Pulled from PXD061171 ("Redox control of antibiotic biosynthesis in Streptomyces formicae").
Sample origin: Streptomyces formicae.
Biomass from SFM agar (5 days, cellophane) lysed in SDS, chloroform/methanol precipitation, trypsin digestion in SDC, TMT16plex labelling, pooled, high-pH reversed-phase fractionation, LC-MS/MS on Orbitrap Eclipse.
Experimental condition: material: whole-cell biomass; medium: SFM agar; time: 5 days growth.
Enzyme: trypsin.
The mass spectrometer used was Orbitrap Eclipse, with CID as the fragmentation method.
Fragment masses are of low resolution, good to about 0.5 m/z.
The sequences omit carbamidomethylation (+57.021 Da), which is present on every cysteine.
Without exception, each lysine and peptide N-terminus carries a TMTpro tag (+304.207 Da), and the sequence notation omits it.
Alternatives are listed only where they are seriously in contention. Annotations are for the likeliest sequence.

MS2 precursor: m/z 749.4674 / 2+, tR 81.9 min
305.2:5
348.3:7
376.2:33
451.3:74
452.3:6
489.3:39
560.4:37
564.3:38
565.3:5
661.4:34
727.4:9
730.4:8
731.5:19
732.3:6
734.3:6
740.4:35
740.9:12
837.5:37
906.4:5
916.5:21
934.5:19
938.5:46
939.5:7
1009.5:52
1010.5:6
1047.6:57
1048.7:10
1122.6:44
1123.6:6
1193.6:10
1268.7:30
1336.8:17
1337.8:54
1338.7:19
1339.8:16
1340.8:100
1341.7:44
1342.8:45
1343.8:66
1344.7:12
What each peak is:
m/z 348.3: a1
m/z 376.2: b1
m/z 451.3: y1
m/z 452.3: y1 iso1
m/z 489.3: b2
m/z 560.4: b3
m/z 564.3: y2
m/z 565.3: y2 iso1
m/z 661.4: b4
m/z 730.4: b5-H2O
m/z 740.4: p-H2O++
m/z 837.5: y4
m/z 906.4: a6
m/z 916.5: b6-H2O
m/z 934.5: b6
m/z 938.5: y5
m/z 939.5: y5 iso1
m/z 1009.5: y6
m/z 1010.5: y6 iso1
m/z 1047.6: b7
m/z 1048.7: b7 iso1
m/z 1122.6: y7
m/z 1123.6: y7 iso1
Likeliest peptide: ALATSWLK
Probability correct: 99%
Error: -0.6 ppm | Cleavages seen: 6 of 7 | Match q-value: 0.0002 | Protein: Lon protease (lon, A0ABY3WGJ4) | Observed mass: 1496.920 Da